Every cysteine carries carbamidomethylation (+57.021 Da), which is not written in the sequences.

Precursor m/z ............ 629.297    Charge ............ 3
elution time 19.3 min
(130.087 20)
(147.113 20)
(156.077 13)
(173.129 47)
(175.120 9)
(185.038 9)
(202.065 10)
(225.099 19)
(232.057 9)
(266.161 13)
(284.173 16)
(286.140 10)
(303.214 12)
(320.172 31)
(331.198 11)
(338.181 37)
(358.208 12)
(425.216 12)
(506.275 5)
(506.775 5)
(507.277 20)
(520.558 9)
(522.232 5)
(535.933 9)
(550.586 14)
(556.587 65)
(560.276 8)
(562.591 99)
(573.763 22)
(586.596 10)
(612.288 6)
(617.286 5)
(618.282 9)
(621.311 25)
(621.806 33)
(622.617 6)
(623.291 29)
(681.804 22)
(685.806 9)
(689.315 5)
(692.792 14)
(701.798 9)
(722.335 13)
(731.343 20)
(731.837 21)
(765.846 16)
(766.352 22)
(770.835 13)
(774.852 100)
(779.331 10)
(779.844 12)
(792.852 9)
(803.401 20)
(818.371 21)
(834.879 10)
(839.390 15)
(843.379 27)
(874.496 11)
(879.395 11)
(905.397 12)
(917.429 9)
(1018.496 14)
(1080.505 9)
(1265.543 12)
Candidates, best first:
1. SLHSVSEERTDEMTHK	firm, 99%
Elemental formula: C76H124N24O30S
Monoisotopic mass: 1884.8636 Da
Intensity explained: 54%
Precursor neutral mass: 1884.869 Da
Residues whose order the peaks leave open: S1-L2, S6-E7, E8-E12, M13-T14
Peak annotations:
- y1-NH3, 130.087
- y1, 147.113
- a2, 173.129
- HS internal, 225.099
- y2-H2O, 266.161
- y2, 284.173
- b3-H2O, 320.172
- b3, 338.181
- b4, 425.216
- b5-H2O, 506.275
- y14^3, 562.591
- y9^2, 573.763
- b11-H2O^2, 612.288
- precursor-H2O^3, 623.291
- y11^2, 681.804
- b12^2, 685.806
- b7-H2O, 722.335
- y12^2, 731.343
- y13-H2O^2, 765.846
- y13-NH3^2, 766.352
- y13^2, 774.852
- b14-H2O^2, 792.852
- y14-NH3^2, 834.879
- y14^2, 843.379

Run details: Species of origin: Homo sapiens. The sample: treatment: SP1 motif DNA; method: label-free. Proteolysis was carried out with trypsin. Spectra were acquired by HCD fragmentation.